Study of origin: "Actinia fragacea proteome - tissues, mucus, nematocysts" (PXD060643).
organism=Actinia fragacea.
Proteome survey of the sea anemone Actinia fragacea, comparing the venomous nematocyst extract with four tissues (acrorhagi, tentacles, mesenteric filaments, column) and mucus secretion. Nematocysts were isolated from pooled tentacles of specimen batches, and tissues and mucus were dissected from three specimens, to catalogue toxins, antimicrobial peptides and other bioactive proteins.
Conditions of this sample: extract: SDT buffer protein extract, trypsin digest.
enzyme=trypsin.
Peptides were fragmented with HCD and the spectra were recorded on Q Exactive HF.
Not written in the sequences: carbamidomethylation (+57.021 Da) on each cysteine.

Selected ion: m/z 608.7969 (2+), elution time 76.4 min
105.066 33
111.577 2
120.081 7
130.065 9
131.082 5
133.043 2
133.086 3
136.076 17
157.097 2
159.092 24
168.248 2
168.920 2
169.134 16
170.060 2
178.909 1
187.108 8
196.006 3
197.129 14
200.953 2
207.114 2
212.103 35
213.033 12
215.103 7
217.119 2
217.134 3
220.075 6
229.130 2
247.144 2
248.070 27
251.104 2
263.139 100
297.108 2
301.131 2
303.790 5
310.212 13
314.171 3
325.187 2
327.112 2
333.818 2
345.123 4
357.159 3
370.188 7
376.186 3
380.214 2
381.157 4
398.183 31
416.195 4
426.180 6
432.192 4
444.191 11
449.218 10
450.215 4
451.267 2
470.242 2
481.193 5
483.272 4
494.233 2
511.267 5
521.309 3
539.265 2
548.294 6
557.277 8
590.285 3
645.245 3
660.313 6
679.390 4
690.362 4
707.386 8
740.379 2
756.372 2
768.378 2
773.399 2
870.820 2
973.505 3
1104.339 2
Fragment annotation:
y2+	263.139
y3+	449.218
y5+	660.313
y6+	773.399
b2+	248.070
b3+	345.123
b4+	444.191
b5+	557.277
b7+	768.378
y6-NH3+	756.372
b3-H2O+	327.112
b4-H2O+	426.180
b5-H2O+	539.265
a2+	220.075
a4+	416.195
a7+	740.379
int(PVL)	310.212
int(LPN)	325.187
int(CPV)	357.159
int(PNW)	398.183
int(CPVL)	470.242
int(LPNW)	511.267
int(PVLPN)	521.309
int(PVLPNW)	707.386
imm F	120.081
imm C(cam)	133.043
imm W	159.092
ID: SCPVLPNWPF (99%)
Modified residues: only the fixed ones
Precursor mass error: +3.8 ppm
Matched intensity: 53%
Bonds covered: 6 of 9
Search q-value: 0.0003
Residues whose order the peaks leave open: S1-C2, P6-N7, P9-F10